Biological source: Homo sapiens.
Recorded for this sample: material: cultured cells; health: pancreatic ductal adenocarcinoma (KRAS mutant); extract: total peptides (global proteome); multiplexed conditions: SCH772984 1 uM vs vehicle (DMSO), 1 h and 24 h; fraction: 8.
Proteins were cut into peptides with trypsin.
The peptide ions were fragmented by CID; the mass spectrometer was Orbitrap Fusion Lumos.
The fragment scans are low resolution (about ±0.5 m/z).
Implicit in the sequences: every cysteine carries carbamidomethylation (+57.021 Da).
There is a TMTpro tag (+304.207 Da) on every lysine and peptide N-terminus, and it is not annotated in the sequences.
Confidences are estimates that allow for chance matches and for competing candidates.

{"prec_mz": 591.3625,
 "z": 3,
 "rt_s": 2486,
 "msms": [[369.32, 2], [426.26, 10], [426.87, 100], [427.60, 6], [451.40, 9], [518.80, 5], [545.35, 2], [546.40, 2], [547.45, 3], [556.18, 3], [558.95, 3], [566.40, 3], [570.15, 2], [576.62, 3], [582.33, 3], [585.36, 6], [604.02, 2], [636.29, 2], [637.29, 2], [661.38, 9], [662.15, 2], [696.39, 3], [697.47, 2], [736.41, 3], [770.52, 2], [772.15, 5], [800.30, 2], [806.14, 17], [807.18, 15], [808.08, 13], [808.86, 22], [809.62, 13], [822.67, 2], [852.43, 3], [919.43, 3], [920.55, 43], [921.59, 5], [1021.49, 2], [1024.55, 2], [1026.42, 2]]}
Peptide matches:
* KDPSGLDK: 0.99
PTMs: only the fixed ones
Precursor error: -0.3 ppm
Matched intensity: 51%
Bond coverage: 5 of 7
Organism: Homo sapiens
Peak assignments: 451.40 (y(1)), 566.40 (y(2)), 736.41 (y(4)), 920.55 (y(6)), 852.43 (b(2)), 426.87 (b(2)++), 547.45 (b(5)++), 604.02 (b(6)++), 661.38 (b(7)++ or y(3)-H2O)